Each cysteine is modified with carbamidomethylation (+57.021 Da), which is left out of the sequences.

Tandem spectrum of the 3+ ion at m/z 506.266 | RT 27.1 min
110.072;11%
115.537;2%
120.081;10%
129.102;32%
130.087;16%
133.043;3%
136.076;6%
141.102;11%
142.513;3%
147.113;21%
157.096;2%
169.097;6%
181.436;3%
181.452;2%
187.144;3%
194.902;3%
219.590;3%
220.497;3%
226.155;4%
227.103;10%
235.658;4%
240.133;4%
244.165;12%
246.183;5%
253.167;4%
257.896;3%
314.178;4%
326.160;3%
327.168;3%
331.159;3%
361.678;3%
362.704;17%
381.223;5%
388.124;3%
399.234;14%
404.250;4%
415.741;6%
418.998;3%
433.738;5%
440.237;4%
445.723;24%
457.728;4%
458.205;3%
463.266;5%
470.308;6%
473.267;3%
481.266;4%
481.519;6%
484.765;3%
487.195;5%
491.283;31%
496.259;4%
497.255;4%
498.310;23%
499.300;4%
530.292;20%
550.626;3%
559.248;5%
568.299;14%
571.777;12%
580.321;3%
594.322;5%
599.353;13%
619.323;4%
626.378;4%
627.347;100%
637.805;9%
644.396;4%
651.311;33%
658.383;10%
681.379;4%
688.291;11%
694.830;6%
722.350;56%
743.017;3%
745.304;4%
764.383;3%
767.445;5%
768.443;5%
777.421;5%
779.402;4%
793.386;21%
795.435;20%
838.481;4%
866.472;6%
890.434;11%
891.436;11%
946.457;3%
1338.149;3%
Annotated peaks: y1 147.113, y2 246.183, y4 404.250, y5 491.283, y6 651.311, y6++ 326.160, y7 722.350, y7++ 361.678, y8 793.386, y9 890.434, y9++ 445.723, b3 399.234, b4 498.310, b5 627.347, b5++ 314.178, b6++ 362.704, b7 795.435, b8 866.472, b8++ 433.738, y1-H2O 129.102, y1-NH3 130.087, y5-H2O 473.267, b2-NH3 253.167, b3-H2O 381.223, b7-H2O 777.421, a4 470.308, a5 599.353, a7 767.445, a8 838.481, internal PA-CO 141.102, internal PA 169.097, internal EP 227.103, internal PAA 240.133, internal PAACS 487.195, imm C(cam) 133.043, y9 iso1 891.436
Putative peptide: LREVEPAACSGTVK 0.99
Modifications: only the fixed ones | Molecular formula: C63H109N19O22S | Calculated mass: 1515.7715 Da | Share of listed intensity explained: 67% | Bond coverage: 10 of 13 | Source protein: INO80 complex subunit D (INO80D, Q53TQ3) | Residues: 439-452 | Taxon: Homo sapiens | Order not fixed by the main ion series: L1-E3, G11-T12

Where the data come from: Origin (species): Homo sapiens. Sample details: strain: U2OS; treatment: hydroxyurea; time: 2 h; extract: His10-SUMO-2 conjugate purification (denaturing). The digestion used trypsin. Fragmentation: HCD.